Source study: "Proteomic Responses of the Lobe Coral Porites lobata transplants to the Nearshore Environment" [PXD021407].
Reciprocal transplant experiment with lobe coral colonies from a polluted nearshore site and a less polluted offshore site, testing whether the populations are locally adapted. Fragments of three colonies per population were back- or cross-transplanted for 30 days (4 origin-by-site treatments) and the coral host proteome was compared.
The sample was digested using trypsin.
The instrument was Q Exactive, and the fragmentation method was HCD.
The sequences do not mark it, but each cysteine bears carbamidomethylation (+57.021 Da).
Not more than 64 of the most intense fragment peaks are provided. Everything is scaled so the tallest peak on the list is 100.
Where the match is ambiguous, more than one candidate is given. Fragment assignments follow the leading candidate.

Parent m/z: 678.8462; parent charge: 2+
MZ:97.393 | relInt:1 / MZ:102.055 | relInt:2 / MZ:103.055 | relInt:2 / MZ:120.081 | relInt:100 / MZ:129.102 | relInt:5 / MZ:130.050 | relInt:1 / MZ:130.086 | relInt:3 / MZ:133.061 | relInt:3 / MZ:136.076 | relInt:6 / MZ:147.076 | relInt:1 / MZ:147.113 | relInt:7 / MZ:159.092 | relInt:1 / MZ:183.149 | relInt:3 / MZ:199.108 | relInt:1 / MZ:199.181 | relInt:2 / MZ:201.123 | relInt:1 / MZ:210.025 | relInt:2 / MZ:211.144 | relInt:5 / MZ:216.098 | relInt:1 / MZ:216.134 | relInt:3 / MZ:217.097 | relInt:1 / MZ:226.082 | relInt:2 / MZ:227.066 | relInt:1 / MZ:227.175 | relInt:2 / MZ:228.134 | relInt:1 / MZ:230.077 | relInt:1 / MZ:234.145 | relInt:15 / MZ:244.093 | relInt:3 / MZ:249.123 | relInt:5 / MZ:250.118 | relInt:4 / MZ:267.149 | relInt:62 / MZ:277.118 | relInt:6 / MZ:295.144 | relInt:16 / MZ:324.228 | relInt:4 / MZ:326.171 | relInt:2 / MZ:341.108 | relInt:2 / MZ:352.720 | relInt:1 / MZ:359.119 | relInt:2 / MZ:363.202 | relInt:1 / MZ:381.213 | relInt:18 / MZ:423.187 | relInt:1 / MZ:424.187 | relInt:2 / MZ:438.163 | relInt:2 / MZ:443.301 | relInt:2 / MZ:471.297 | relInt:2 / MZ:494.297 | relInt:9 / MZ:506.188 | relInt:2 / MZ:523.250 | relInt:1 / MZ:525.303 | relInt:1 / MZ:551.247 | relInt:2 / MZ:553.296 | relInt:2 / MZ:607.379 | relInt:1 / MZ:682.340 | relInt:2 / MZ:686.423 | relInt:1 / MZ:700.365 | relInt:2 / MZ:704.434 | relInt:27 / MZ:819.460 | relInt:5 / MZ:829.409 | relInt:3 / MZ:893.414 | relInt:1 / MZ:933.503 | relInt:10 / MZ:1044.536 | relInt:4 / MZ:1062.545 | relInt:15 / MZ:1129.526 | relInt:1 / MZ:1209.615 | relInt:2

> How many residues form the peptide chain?
Number of residues: 11.

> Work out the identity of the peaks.
147.113 y1 +K, 234.145 y2 +S, 381.213 y3 +F, 494.297 y4 +L, 607.379 y5 +L, 704.434 y6 +P, 352.720 y6^2, 819.460 y7 +D, 933.503 y8 +N, 1062.545 y9 +E, 1209.615 y10 +F, 295.144 b2 +FF, 424.187 b3 +E, 129.102 y1-H2O, 130.086 y1-NH3, 216.134 y2-H2O, 363.202 y3-H2O, 686.423 y6-H2O, 1044.536 y9-H2O, 267.149 a2, 183.149 internal PL-CO, 199.181 internal LL-CO, 211.144 internal PL, 216.098 internal EN-CO, 226.082 internal EN-H2O, 227.175 internal LL, 230.077 internal ND, 244.093 internal EN, 249.123 internal FE-CO, 277.118 internal FE, 324.228 internal PLL, 326.171 internal DPL, 341.108 internal END-H2O, 359.119 internal END, 471.297 internal PLLF, 506.188 internal FEND, 102.055 imm. E, 120.081 imm. F

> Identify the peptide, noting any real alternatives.
FFENDPLLFSK (very strong, 99%)

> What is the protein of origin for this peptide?
Uncharacterized protein (PLOB_00000044, A0ABN8MNR8), residues 276 to 286 (shared; other genes: 3).

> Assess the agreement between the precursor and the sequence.
The calculated m/z is 678.8454, so the error is +1.2 ppm.

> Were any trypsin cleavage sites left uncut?
The peptide contains none.

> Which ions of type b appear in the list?
b2 and b3.